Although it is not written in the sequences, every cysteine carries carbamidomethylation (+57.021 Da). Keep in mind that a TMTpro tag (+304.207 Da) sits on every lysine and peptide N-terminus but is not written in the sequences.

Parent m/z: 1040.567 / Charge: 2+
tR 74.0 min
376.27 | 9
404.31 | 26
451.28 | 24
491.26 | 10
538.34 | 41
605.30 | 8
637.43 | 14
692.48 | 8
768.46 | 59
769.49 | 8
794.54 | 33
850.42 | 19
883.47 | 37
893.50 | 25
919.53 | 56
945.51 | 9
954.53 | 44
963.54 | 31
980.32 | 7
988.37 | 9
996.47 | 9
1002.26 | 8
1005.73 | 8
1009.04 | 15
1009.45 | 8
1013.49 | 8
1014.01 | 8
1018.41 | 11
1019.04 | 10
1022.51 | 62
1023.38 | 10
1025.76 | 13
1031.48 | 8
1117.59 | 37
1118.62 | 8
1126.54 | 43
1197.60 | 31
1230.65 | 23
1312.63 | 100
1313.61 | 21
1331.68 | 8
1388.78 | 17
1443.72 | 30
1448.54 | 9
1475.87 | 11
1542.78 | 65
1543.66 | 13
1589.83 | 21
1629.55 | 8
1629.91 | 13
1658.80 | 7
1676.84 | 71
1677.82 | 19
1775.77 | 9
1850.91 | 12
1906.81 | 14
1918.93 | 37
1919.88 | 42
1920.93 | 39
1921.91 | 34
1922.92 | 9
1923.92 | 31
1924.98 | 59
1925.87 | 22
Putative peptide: VSGGSGTLYADMVSK
Estimated confidence: 99%
Close rivals: none found
Mods: only the fixed ones
Protein: Htaa domain-containing protein (KY5_2269c, A0A291Q726)
Protein's organism: Streptomyces formicae
Order not shown by the fragments: none
Peak annotations: a1 376.27, b1 404.31, y1 451.28, b2 491.26, y2 538.34, b4 605.30, y3 637.43, b5 692.48, y4 768.46, y4 13C 769.49, b7 850.42, y5 883.47, b8-H2O 945.51, y6 954.53, b8 963.54, p-H2O++ 1031.48, y7 1117.59, y7 13C 1118.62, b9 1126.54, b10 1197.60, y8 1230.65, b11 1312.63, b11 13C 1313.61, y9 1331.68, y10 1388.78, b12 1443.72, y11 1475.87, b13 1542.78, b13 13C 1543.66, y13 1589.83, b14 1629.91, y14-H2O 1658.80, y14 1676.84, y14 13C 1677.82

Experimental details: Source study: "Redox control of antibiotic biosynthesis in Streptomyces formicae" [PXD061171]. Derived from Streptomyces formicae. The enzyme used for digestion was trypsin. Acquisition: CID on Orbitrap Eclipse. Fragments were measured at unit resolution, so match them within 0.5 m/z.